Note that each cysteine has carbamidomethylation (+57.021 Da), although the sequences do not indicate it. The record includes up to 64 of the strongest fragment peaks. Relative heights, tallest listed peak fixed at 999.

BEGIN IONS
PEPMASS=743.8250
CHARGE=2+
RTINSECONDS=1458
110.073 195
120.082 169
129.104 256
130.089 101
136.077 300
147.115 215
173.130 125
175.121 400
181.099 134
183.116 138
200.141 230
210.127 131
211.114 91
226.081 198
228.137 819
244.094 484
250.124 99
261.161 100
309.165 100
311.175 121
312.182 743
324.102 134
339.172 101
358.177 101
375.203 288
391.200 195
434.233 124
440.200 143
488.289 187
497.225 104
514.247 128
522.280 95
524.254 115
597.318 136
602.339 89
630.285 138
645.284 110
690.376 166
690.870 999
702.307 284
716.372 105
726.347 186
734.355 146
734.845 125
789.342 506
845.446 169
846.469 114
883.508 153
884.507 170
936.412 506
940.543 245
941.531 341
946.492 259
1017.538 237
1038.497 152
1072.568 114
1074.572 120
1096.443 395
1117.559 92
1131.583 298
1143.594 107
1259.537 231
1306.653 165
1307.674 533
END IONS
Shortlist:
1. LNYCFSGMSDHR, 0.99
Modified residues: only the fixed ones
Chemical formula: C62H91N19O20S2
Calculated monoisotopic mass: 1485.6129 Da
Mass error: +15.1 ppm
Matched intensity: 36%
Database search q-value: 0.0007
Precursor neutral mass: 1485.635 Da
Termini: one end was not made by the enzyme
Residues the ladder does not order: L1-N2, S9-D10
Identified fragments: 110.07 -> Imm-H, 120.08 -> Imm-F, 136.08 -> Imm-Y, 175.12 -> y1, 200.14 -> a2, 210.13 -> b2-H2O, 228.14 -> b2, 312.18 -> y2, 391.20 -> b3, 514.25 -> y4, 645.28 -> y5, 702.31 -> y6, 789.34 -> y7, 936.41 -> y8, 1096.44 -> y9

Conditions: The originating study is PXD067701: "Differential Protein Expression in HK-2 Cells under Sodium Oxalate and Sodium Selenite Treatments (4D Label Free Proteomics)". Sample from Homo sapiens. Sample details: strain: HK-2; material: cells. Enzyme: trypsin. Instrument: Q Exactive, HCD.